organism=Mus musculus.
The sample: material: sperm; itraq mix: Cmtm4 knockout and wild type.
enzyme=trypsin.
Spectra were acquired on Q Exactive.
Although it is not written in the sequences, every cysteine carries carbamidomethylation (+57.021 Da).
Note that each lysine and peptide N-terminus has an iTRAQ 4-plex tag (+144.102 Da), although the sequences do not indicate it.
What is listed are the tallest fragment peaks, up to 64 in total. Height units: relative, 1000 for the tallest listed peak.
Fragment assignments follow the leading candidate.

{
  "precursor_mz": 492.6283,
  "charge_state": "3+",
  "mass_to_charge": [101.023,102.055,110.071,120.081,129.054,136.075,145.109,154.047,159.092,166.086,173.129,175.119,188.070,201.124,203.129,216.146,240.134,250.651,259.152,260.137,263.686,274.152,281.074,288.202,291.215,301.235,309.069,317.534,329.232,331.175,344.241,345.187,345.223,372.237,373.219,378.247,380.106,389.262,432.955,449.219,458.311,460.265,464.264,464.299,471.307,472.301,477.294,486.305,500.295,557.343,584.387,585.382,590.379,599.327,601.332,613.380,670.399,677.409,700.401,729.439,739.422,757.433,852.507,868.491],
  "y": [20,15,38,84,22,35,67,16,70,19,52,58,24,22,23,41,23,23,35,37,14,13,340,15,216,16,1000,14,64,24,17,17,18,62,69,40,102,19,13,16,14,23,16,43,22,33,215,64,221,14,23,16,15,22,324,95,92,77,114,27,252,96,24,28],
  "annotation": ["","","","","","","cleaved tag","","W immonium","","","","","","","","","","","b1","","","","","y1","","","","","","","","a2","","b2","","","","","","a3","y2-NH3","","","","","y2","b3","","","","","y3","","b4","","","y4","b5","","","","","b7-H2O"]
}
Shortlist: {"DLIDVVSLWK": "firm, 99%"}
Monoisotopic mass: 1474.8639 Da | Explained intensity: 29% | Backbone bonds with an ion: 9 of 9 | Observed mass: 1474.863 Da | Residues whose order the peaks leave open: none